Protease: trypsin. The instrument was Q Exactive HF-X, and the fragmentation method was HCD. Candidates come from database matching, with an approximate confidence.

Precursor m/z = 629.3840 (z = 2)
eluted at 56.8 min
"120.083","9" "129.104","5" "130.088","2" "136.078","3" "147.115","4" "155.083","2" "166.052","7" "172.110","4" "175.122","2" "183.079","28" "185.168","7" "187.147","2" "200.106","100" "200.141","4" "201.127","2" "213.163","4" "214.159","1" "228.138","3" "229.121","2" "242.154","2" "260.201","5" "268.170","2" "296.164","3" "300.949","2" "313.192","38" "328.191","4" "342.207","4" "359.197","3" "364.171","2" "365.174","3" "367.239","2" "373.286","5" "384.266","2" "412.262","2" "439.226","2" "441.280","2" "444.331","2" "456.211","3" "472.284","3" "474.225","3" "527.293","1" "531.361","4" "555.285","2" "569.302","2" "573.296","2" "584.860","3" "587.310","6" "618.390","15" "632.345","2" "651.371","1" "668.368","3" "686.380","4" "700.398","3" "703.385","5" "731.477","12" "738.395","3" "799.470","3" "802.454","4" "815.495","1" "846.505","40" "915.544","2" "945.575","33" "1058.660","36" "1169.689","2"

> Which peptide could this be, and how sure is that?
AQLVDISSALLK
Certainty: 99%

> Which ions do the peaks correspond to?
y(1)+ +K = 147.12 | y(2)+ +L = 260.20 | y(3)+ +L = 373.29 | y(5)+ +SA = 531.36 | y(6)+ +S = 618.39 | y(7)+ +I = 731.48 | y(8)+ +D = 846.51 | y(9)+ +V = 945.58 | y(10)+ +L = 1058.66 | b(2)+ +AQ = 200.11 | b(3)+ +L = 313.19 | b(4)+ +V = 412.26 | b(5)+ +D = 527.29 | y(1)-H2O+ = 129.10 | y(1)-NH3+ = 130.09 | y(11)-NH3+ = 1169.69 | y(11)-H2O++ = 584.86 | b(2)-NH3+ = 183.08 | b(3)-NH3+ = 296.16 | a(2)+ = 172.11 | a(4)+ = 384.27 | int LV-CO = 185.17 | int IS = 201.13 | int LV = 213.16 | int QL-CO = 214.16 | int DI = 229.12 | int QL = 242.15 | int LVD = 328.19 | int ISSA = 359.20 | int LVDI = 441.28